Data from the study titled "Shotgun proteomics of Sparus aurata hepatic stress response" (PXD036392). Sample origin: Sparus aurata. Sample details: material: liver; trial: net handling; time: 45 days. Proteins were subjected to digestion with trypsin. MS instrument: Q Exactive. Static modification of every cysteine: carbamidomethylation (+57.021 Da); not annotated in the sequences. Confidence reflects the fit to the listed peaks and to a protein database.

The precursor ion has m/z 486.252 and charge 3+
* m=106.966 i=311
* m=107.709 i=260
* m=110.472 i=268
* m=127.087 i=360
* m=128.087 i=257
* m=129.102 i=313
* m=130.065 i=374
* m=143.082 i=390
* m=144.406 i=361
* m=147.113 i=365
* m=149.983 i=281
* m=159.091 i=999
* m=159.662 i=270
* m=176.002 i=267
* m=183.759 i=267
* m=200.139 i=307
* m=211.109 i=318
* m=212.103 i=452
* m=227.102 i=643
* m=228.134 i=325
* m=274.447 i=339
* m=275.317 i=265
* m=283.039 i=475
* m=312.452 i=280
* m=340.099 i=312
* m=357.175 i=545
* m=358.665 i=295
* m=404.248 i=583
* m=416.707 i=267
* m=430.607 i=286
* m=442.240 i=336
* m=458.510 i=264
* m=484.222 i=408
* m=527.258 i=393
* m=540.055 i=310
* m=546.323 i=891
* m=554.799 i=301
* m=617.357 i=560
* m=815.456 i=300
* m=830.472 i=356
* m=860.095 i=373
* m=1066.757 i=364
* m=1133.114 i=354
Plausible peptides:
  NLEPEWAAAASAVK | fairly high, 90%
Modifications: none; Intensity explained: 32%; Backbone bonds with an ion: 6 of 13; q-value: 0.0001; Protein match: Protein disulfide-isomerase A6 (PDIA6, A0A671WDS1); Species: Sparus aurata; Observed mass: 1455.734 Da; Residues whose order the peaks leave open: N1-L2, P4-A7, S11-V13
Assigned peaks: y1-H2O (129.10), y1 (147.11), imm(W) (159.09), a2 (200.14), b2-NH3 (211.11), b2 (228.13), b3 (357.18), y4 (404.25), y6 (546.32), y7 (617.36)